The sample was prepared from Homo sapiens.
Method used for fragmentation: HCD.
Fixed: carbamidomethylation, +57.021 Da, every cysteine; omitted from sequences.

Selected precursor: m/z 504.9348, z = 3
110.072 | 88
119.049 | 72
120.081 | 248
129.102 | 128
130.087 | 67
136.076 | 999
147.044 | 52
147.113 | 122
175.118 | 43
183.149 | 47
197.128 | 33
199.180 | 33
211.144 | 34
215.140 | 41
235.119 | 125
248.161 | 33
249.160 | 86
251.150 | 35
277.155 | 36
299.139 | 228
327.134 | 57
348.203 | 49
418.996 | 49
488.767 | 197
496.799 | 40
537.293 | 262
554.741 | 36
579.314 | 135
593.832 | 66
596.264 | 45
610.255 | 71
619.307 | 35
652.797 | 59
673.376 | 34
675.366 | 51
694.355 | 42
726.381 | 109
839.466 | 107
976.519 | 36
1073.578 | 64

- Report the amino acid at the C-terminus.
  K (lysine).

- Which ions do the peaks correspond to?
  [(110.072, "H immonium"), (120.081, "F immonium"), (129.102, "y1-H2O"), (130.087, "y1-NH3"), (136.076, "Y immonium"), (147.113, "y1"), (183.149, "int(LP-CO)"), (211.144, "int(LP)"), (235.119, "int(PH)"), (248.161, "y2"), (249.160, "int(YL-CO)"), (251.150, "int(HL)"), (277.155, "int(YL)"), (299.139, "a2"), (327.134, "b2"), (348.203, "int(LPH)"), (488.767, "y8 2+"), (537.293, "y9 2+"), (579.314, "y5"), (593.832, "y10 2+"), (675.366, "y11 2+"), (726.381, "y6"), (839.466, "y7"), (976.519, "y8"), (1073.578, "y9")]

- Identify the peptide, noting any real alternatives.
  YYLPHLFPSFTK
Reliability: high

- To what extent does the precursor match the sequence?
  The calculated m/z is 504.9344, so the error is +0.8 ppm.